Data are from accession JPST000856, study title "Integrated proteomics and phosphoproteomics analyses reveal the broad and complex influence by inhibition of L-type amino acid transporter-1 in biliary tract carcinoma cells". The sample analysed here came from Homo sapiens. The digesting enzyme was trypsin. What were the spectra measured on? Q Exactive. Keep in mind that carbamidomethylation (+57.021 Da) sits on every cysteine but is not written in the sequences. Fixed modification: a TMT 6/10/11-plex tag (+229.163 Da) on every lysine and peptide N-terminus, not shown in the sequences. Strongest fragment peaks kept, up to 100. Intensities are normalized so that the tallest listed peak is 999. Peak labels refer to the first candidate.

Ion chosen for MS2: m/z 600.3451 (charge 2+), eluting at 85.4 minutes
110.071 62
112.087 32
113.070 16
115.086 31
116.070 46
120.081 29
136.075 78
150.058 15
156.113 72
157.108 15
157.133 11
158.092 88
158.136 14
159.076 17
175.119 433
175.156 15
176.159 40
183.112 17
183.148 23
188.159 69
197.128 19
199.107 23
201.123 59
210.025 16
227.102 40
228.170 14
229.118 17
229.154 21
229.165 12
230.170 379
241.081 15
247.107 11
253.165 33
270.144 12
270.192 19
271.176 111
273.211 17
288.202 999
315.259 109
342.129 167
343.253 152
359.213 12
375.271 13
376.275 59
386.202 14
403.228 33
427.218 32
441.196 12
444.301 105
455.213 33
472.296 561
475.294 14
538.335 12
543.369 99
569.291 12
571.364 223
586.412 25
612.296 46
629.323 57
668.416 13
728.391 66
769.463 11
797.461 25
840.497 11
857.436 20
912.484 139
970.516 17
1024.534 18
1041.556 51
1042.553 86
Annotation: y1 +R (175.119), y2 +I (288.202), y3 +D (403.228), y5 +PE (629.323), y6 +V (728.391), y7 +E (857.436), b1 +L (343.253), b2 +E (472.296), b3 +V (571.364), b4 +P (668.416), b5 +E (797.461), b6 +D (912.484), y1-H2O (157.108), y1-NH3 (158.092), y2-H2O (270.192), y2-NH3 (271.176), y3-NH3 (386.202), y5-NH3 (612.296), a1 (315.259), a2 (444.301), a3 (543.369), a5 (769.463), internal VP (197.128), internal PE-CO (199.107), internal EV-CO (201.123), internal PE (227.102), internal EV (229.118), internal PED (342.129), internal VPED (441.196), internal EVPE (455.213), immonium R-NH3 (112.087), cleaved tag (230.170)
Likeliest peptide: LEVPEDIR
Conf.: firm
Other candidates: none close
PTMs: only the fixed ones; Formula: C50[13C]4H91N12[15N]O17; Theoretical neutral mass: 1198.6760 Da; Precursor mass error: -0.3 ppm; Explained intensity: 79%; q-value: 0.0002; From protein: Anaphase-promoting complex subunit 2 (ANAPC2, Q9UJX6)